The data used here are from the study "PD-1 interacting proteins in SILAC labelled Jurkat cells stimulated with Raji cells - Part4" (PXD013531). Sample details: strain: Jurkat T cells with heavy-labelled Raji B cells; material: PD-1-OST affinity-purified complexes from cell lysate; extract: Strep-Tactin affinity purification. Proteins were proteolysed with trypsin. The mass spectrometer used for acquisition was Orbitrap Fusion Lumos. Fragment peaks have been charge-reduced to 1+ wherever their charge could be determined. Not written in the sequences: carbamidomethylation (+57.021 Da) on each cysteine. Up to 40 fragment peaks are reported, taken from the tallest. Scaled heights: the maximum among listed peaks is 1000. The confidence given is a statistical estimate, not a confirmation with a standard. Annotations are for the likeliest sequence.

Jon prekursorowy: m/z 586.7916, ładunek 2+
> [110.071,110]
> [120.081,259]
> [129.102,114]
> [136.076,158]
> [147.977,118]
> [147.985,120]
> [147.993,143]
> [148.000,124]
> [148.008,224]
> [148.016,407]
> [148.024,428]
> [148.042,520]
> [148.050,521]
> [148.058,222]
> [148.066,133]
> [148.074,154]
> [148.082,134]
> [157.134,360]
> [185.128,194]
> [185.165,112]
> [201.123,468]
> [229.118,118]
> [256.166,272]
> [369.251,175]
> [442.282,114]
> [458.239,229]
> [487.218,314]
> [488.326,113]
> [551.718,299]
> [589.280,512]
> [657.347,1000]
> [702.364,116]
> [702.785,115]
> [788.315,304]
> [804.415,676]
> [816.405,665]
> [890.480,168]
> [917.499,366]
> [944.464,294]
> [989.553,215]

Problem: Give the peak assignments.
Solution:
185.13: y1 +R(+10)
458.24: y3 +SW
589.28: y4 +M
702.36: y5 +L
816.41: y6 +N
944.46: y7 +Q
229.12: b2 +DL
201.12: a2

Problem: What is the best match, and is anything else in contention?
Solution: DLQNLMSWR(+10)
Reliability: high

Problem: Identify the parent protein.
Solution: Neprilysin (MME, P08473), residues 366 to 374.